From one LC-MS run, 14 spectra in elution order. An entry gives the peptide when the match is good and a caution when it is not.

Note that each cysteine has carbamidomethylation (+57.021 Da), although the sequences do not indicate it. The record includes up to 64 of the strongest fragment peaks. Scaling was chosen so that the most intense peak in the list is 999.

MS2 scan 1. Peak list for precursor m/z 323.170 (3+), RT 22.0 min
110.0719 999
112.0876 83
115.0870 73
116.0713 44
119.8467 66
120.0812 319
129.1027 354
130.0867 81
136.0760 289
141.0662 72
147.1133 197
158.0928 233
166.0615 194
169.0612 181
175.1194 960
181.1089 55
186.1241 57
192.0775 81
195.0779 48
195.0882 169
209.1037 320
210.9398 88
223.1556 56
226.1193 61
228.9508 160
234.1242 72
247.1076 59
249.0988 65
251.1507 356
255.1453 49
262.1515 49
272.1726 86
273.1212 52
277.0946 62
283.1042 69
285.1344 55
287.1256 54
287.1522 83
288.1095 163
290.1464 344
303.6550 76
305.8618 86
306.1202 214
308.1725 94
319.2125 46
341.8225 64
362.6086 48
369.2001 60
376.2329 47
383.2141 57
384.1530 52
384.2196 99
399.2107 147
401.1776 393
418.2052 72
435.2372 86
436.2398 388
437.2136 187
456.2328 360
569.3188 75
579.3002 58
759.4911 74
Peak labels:
m/z 175.1194: y1
m/z 290.1464: y2
m/z 418.2052: y3
m/z 251.1507: b2
m/z 308.1725: b3
m/z 437.2136: b4
m/z 158.0928: y1-NH3
m/z 273.1212: y2-NH3
m/z 401.1776: y3-NH3
m/z 223.1556: a2
m/z 110.0719: imm H
m/z 112.0876: imm R-NH3
Leading candidate: LHGELQDR (0.90)
Intensity explained: 40%; Source protein: Nucleolar RNA helicase 2 (DDX21, Q9NR30); Order not shown by the fragments: L1-H2

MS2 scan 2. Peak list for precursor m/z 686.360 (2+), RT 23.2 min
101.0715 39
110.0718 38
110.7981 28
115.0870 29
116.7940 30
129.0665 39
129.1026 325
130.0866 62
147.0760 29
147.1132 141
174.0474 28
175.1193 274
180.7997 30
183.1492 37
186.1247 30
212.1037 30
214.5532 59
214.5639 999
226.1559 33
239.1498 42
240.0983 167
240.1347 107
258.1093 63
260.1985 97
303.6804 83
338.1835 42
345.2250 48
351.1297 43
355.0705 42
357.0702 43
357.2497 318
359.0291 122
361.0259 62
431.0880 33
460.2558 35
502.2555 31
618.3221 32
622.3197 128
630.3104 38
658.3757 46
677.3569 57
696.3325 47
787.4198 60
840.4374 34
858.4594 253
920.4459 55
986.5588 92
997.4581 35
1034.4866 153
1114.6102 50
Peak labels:
m/z 147.1132: y1
m/z 260.1985: y2
m/z 357.2497: y3
m/z 658.3757: y6
m/z 787.4198: y7
m/z 858.4594: y8
m/z 986.5588: y9
m/z 1114.6102: y10
m/z 258.1093: b2
m/z 129.1026: y1-H2O
m/z 130.0866: y1-NH3
m/z 840.4374: y8-H2O
m/z 240.0983: b2-H2O
m/z 696.3325: b6-H2O
m/z 997.4581: b9-H2O
m/z 677.3569: p-H2O++
m/z 101.0715: imm Q
Leading candidate: EQQKAEATEPLK (0.99)
Intensity explained: 40%; Source protein: Transcription initiation factor TFIID subunit 6 (TAF6, P49848); Order not shown by the fragments: E1-Q2, A7-E9

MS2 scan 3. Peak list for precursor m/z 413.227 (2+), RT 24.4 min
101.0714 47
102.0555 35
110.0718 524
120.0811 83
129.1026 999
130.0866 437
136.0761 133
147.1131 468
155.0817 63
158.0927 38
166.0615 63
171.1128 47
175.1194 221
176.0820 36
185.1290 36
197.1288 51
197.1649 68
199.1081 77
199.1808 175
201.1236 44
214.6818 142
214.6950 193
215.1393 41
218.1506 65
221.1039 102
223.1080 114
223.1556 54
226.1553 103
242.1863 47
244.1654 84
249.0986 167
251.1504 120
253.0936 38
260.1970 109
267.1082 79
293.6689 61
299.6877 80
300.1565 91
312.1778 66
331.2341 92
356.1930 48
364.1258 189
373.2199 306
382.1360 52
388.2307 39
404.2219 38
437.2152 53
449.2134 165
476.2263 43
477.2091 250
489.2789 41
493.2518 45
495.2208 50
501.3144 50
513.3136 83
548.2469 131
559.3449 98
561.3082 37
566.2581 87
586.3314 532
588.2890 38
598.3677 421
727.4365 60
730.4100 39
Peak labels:
m/z 147.1131: y1
m/z 260.1970: y2
m/z 331.2341: y3
m/z 559.3449: y5
m/z 267.1082: b2
m/z 382.1360: b3
m/z 495.2208: b4
m/z 566.2581: b5
m/z 129.1026: y1-H2O
m/z 130.0866: y1-NH3
m/z 242.1863: y2-H2O
m/z 249.0986: b2-H2O
m/z 364.1258: b3-H2O
m/z 477.2091: b4-H2O
m/z 548.2469: b5-H2O
m/z 102.0555: a1
m/z 404.2219: p-H2O++
m/z 300.1565: int. DIA
m/z 437.2152: int. HDIA
m/z 110.0718: imm H
Leading candidate: EHDIAIK (0.80) or anything else (0.20)

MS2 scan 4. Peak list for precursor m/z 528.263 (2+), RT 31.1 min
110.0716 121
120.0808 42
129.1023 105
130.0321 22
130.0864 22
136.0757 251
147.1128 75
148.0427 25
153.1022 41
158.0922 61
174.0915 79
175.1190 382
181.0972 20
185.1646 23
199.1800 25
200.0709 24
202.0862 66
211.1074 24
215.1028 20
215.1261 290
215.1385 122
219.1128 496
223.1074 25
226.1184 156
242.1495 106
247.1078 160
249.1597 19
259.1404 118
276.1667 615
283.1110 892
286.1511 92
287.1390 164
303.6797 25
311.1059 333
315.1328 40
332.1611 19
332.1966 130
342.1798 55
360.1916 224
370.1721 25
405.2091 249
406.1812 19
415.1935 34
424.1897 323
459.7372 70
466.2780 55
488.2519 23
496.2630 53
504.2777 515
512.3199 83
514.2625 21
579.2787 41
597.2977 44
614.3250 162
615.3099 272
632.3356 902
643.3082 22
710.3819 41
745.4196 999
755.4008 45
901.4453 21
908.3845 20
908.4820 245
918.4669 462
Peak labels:
m/z 175.1190: y1
m/z 276.1667: y2
m/z 405.2091: y3
m/z 504.2777: y4
m/z 632.3356: y5
m/z 745.4196: y6
m/z 908.4820: y7
m/z 311.1059: b2
m/z 424.1897: b3
m/z 158.0922: y1-NH3
m/z 259.1404: y2-NH3
m/z 614.3250: y5-H2O
m/z 615.3099: y5-NH3
m/z 247.1078: b2-CH4SO
m/z 360.1916: b3-CH4SO
m/z 406.1812: b3-H2O
m/z 488.2519: b4-CH4SO
m/z 283.1110: a2
m/z 496.2630: p-CH4SO++
m/z 242.1495: int. LQ
m/z 136.0757: imm Y
Leading candidate: M[Oxidation]YLQVETR (0.99)
Intensity explained: 67%; Source protein: Cytochrome b-245 chaperone 1 (CYBC1, Q9BQA9); Order not shown by the fragments: none

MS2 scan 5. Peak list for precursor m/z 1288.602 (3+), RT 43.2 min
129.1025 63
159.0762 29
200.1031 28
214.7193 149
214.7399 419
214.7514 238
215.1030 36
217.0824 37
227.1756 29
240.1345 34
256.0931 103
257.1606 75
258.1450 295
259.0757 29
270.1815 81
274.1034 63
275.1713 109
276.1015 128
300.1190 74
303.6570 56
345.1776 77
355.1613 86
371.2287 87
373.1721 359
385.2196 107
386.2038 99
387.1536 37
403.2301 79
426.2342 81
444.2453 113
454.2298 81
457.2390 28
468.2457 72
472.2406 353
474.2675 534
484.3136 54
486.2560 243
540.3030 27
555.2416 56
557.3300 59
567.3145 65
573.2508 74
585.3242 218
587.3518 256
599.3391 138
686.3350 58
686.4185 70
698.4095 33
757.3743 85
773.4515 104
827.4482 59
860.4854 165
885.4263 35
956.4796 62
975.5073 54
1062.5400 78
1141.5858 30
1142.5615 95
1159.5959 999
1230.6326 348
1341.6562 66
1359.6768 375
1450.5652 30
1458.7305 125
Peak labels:
m/z 275.1713: y2
m/z 403.2301: y3
m/z 474.2675: y4
m/z 587.3518: y5
m/z 686.4185: y6
m/z 773.4515: y7
m/z 860.4854: y8
m/z 975.5073: y9
m/z 1062.5400: y10
m/z 1159.5959: y11
m/z 1230.6326: y12
m/z 1359.6768: y13
m/z 215.1030: b2
m/z 373.1721: b4
m/z 472.2406: b5
m/z 585.3242: b6
m/z 698.4095: b7
m/z 827.4482: b8
m/z 1142.5615: b11
m/z 129.1025: y1-H2O
m/z 257.1606: y2-H2O
m/z 258.1450: y2-NH3
m/z 385.2196: y3-H2O
m/z 386.2038: y3-NH3
m/z 457.2390: y4-NH3
m/z 1141.5858: y11-H2O
m/z 1341.6562: y13-H2O
m/z 355.1613: b4-H2O
m/z 454.2298: b5-H2O
m/z 567.3145: b6-H2O
m/z 345.1776: a4
m/z 444.2453: a5
m/z 557.3300: a6
m/z 159.0762: int. TG
m/z 200.1031: int. AQ
m/z 217.0824: int. DT
m/z 227.1756: int. IL
m/z 256.0931: int. DTG-H2O
m/z 270.1815: int. GVI
m/z 274.1034: int. DTG
m/z 276.1015: int. M[Oxidation]Q
m/z 300.1190: int. PSD
m/z 371.2287: int. ELK
m/z 387.1536: int. PSDS
m/z 486.2560: int. ELKD
m/z 573.2508: int. PSDSSV
Leading candidate: VDTGVILEEGELKDDGEDSEM[Oxidation]QVEAPSDSSVIAQQK (0.99)
Intensity explained: 79%; Source protein: Cleavage and polyadenylation specificity factor subunit 2 (CPSF2, Q9P2I0); Order not shown by the fragments: V1-D2, T3-G4, E9-E11, L12-V23, Q35-K36

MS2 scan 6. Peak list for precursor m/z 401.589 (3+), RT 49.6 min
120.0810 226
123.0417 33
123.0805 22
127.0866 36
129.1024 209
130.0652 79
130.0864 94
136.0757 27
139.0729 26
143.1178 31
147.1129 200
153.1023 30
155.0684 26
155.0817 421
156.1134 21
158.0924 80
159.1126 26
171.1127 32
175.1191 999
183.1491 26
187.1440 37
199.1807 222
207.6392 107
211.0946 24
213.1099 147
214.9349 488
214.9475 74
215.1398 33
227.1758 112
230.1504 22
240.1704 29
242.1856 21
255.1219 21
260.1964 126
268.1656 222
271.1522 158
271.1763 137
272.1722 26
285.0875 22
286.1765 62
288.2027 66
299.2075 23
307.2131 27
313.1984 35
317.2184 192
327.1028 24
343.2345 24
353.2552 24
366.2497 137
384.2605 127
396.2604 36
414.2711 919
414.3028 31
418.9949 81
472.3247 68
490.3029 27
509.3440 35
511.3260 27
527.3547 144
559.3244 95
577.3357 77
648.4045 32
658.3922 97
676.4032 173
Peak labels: nothing assigned
Leading candidate: no peptide assigned

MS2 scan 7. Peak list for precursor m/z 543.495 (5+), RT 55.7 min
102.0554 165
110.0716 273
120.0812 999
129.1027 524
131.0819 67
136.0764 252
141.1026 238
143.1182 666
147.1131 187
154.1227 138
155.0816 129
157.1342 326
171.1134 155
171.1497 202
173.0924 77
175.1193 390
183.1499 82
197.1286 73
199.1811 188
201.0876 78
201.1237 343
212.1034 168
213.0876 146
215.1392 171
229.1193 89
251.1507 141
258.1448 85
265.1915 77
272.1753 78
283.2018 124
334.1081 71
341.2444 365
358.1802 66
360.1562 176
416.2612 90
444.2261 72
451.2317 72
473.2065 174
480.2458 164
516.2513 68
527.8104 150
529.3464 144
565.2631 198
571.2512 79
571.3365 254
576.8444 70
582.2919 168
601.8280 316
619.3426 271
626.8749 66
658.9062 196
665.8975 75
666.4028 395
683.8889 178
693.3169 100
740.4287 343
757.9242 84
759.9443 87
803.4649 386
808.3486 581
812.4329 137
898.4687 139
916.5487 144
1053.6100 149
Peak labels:
m/z 175.1193: y1
m/z 416.2612: y3
m/z 529.3464: y4
m/z 666.4028: y5
m/z 803.4649: y6
m/z 916.5487: y7
m/z 1053.6100: y8
m/z 576.8444: y9++
m/z 683.8889: y11++
m/z 740.4287: y12++
m/z 565.2631: b5
m/z 693.3169: b6
m/z 808.3486: b7
m/z 451.2317: int. DVVH
m/z 102.0554: imm E
m/z 110.0716: imm H
m/z 136.0764: imm Y
Leading candidate: KGYSEQDLEAILDVVHLHHILQR (0.99)
Intensity explained: 31%; Source protein: ATP-binding cassette sub-family D member 1 (ABCD1, P33897); Order not shown by the fragments: K1-E5, L8-I11, D13-V14, L21-Q22

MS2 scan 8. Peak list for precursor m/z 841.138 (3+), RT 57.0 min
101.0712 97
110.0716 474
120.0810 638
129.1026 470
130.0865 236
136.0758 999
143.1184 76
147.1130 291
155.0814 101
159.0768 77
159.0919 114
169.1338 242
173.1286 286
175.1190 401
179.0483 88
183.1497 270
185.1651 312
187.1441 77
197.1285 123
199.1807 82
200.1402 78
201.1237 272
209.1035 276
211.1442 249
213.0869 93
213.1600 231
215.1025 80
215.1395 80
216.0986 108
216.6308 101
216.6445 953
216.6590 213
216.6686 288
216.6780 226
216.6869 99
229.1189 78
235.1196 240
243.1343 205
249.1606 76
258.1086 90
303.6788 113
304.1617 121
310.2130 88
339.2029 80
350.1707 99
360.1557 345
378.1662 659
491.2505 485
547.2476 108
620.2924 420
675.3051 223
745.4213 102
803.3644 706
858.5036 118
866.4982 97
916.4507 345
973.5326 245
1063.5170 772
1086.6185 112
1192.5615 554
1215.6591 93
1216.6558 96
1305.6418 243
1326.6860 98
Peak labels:
m/z 147.1130: y1
m/z 745.4213: y6
m/z 858.5036: y7
m/z 973.5326: y8
m/z 1086.6185: y9
m/z 1215.6591: y10
m/z 211.1442: b2
m/z 129.1026: y1-H2O
m/z 130.0865: y1-NH3
m/z 1326.6860: y11-NH3
m/z 183.1497: a2
m/z 101.0712: imm Q
m/z 110.0716: imm H
m/z 120.0810: imm F
m/z 1216.6558: y10 13C
Leading candidate: IPHAVFSLLSLQELDLKENNLK (0.90)
Intensity explained: 23%; Source protein: Volume-regulated anion channel subunit LRRC8C (LRRC8C, Q8TDW0); Order not shown by the fragments: I1-P2, H3-Q12, K17-L21

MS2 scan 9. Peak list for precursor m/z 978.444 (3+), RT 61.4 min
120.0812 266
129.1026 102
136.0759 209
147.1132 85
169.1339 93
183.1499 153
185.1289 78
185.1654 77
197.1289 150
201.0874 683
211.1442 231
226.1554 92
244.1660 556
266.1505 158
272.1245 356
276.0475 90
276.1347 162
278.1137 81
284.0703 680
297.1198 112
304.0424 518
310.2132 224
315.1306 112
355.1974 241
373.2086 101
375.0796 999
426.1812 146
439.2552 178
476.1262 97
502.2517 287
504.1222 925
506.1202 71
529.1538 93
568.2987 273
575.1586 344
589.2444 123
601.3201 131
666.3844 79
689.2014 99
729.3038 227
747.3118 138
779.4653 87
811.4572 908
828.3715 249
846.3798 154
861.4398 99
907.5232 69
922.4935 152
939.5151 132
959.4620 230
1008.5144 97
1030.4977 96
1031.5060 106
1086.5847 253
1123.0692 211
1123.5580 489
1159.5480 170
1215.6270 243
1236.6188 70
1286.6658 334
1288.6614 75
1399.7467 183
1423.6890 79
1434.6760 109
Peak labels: nothing assigned
Leading candidate: no reliable match
A peptide near this m/z would explain some peaks: IPVIENLGATLDQFDAIDFSDNEIRK, charge 3, m/z 978.50; its peaks: y1 147.1132, b2 211.1442, b3 310.2132, b6 666.3844, b7 779.4653, y7 861.4398, b9 907.5232, y8 1008.5144, y10 1236.6188

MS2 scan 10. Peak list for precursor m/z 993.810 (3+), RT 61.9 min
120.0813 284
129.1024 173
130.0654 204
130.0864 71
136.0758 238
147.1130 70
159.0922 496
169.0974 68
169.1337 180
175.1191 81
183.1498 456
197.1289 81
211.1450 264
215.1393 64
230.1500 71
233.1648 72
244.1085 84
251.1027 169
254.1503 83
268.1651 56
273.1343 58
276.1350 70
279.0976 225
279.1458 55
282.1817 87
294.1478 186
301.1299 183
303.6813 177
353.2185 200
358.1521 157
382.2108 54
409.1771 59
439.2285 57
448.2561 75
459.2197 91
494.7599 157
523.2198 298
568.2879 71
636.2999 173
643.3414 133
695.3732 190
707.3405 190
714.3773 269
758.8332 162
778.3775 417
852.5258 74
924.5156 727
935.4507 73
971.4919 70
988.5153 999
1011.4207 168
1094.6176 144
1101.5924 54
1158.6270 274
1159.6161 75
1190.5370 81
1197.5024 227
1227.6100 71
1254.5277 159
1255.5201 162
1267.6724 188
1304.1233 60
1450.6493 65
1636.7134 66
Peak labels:
m/z 147.1130: y1
m/z 294.1478: y2
m/z 409.1771: y3
m/z 523.2198: y4
m/z 636.2999: y5
m/z 707.3405: y6
m/z 778.3775: y7
m/z 988.5153: y9
m/z 494.7599: y9++
m/z 1101.5924: y10
m/z 1158.6270: y11
m/z 279.0976: b2
m/z 1011.4207: b8
m/z 1197.5024: b9
m/z 1254.5277: b10
m/z 1450.6493: b12
m/z 129.1024: y1-H2O
m/z 130.0864: y1-NH3
m/z 230.1500: y2-CH4SO
m/z 459.2197: y4-CH4SO
m/z 643.3414: y6-CH4SO
m/z 714.3773: y7-CH4SO
m/z 924.5156: y9-CH4SO
m/z 971.4919: y9-NH3
m/z 1094.6176: y11-CH4SO
m/z 251.1027: a2
m/z 169.1337: int. PV-CO
m/z 183.1498: int. LP-CO
m/z 197.1289: int. PV
m/z 211.1450: int. LP
m/z 244.1085: int. WG
m/z 254.1503: int. GPV
m/z 268.1651: int. PVA
m/z 273.1343: int. NW-CO
m/z 282.1817: int. PIA
m/z 301.1299: int. NW
m/z 353.2185: int. PIAA
m/z 358.1521: int. NWG
m/z 382.2108: int. PVAN
m/z 568.2879: int. PVANW
m/z 120.0813: imm F
m/z 136.0758: imm Y
m/z 159.0922: imm W
m/z 1255.5201: b10 13C
Leading candidate: DYLM[Oxidation]STHFWGPVANWGLPIAAINDM[Oxidation]K (0.99)
Intensity explained: 82%; Source protein: Mitochondrial pyruvate carrier 1 (MPC1, Q9Y5U8); Order not shown by the fragments: D1-Y2, L3-F8, P11-V12, A13-W15, P18-I19

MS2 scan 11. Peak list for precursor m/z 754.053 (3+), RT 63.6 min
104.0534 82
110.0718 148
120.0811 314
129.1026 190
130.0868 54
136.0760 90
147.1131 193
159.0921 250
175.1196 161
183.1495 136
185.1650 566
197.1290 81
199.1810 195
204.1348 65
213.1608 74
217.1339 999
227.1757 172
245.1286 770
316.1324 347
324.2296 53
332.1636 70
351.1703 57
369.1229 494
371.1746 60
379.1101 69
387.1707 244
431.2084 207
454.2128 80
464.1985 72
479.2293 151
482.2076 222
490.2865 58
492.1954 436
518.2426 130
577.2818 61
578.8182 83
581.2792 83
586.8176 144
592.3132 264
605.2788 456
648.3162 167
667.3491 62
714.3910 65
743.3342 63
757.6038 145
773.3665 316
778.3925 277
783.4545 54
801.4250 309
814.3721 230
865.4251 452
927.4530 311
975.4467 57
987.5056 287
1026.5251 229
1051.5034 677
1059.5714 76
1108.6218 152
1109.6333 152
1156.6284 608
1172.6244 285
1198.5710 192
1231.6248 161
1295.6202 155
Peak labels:
m/z 147.1131: y1
m/z 490.2865: y4
m/z 1172.6244: y10
m/z 586.8176: y10++
m/z 492.1954: b4
m/z 605.2788: b5
m/z 773.3665: b7
m/z 975.4467: b9
m/z 129.1026: y1-H2O
m/z 130.0868: y1-NH3
m/z 1108.6218: y10-CH4SO
m/z 464.1985: a4
m/z 577.2818: a5
m/z 104.0534: imm M
m/z 1109.6333: y10-CH4SO 13C
Leading candidate: ICM[Oxidation]AIPAMAIPPLIM[Oxidation]DTLEK (0.85) or ICM[Oxidation]AIPAM[Oxidation]AIPPLIMDTLEK (0.05)
Same sequence; the site is what is uncertain.
Intensity explained: 20%; Source protein: Sideroflexin-3 (SFXN3, Q9BWM7); Order not shown by the fragments: I1-A4, P6-A7, M8-A9, P11-D16, T17-E19

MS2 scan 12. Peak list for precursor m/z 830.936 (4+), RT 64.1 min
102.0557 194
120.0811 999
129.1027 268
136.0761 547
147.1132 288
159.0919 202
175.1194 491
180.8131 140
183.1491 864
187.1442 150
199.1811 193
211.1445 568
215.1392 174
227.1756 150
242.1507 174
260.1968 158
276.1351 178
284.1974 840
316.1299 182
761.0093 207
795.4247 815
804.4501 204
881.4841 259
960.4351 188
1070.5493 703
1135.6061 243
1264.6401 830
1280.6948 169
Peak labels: nothing assigned
Leading candidate: no reliable match

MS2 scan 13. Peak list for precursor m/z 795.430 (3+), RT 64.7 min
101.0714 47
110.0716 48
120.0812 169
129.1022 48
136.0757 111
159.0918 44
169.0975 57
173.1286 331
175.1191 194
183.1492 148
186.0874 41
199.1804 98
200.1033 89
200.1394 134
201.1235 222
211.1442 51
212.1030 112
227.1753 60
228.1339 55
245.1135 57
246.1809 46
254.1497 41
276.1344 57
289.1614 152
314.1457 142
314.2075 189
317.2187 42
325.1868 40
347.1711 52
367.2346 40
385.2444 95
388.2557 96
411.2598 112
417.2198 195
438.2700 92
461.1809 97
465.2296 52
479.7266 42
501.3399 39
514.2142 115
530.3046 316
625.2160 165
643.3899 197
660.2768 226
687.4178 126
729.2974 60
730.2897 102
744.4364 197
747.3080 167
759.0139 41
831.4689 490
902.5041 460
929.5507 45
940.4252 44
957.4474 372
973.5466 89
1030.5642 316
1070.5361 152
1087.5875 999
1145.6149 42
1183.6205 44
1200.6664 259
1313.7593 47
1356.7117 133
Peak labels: nothing assigned
Leading candidate: not identified
A peptide near this m/z would explain some peaks: NAQM[Oxidation]AQSPILLLGGAASTLLQNR, charge 3, m/z 795.10; its peaks: y1 175.1191, b2 186.0874, y2 289.1614, b3 314.1457, y3 417.2198, b4 461.1809, y4 530.3046, y5 643.3899, b6 660.2768, y6 744.4364, b7 747.3080, y7 831.4689, y8 902.5041, b9 957.4474, y9 973.5466, y10 1030.5642, b10 1070.5361, y11 1087.5875, b11 1183.6205, y12 1200.6664, y13 1313.7593

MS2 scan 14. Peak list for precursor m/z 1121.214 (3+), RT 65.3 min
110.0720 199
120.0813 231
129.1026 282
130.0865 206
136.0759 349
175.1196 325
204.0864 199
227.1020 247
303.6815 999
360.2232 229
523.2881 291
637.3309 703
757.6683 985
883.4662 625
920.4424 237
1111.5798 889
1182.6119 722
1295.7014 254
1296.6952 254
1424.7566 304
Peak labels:
m/z 360.2232: y3
m/z 523.2881: y4
m/z 637.3309: y5
m/z 883.4662: y7
m/z 1111.5798: y9
m/z 1182.6119: y10
m/z 1295.7014: y11
m/z 1424.7566: y12
m/z 920.4424: b8
m/z 129.1026: y1-H2O
m/z 130.0865: y1-NH3
m/z 120.0813: imm F
m/z 136.0759: imm Y
m/z 1296.6952: y11 13C
Leading candidate: KSEM[Oxidation]ESVLAQLDNYGQQELADLFVNYNVK (0.90)
Intensity explained: 65%; Source protein: Glycine--tRNA ligase (GARS1, P41250); Order not shown by the fragments: K1-L8, A9-Q17, D21-L22, F23-V24, N27-K29

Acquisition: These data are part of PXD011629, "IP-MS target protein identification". Antibody cross-linked to CNBr-activated Sepharose 4B, pull-down from membrane or nuclear extracts; target band excised from Coomassie-stained SDS-PAGE, in-gel digested; LC-MS/MS on Q Exactive or LTQ Orbitrap Velos. Sample conditions: material: SDS-PAGE gel band of immunoprecipitate; treatment: immunoprecipitation with monoclonal antibody; extract: antibody pull-down, in-gel digest. enzyme=trypsin. The spectra were recorded with HCD fragmentation.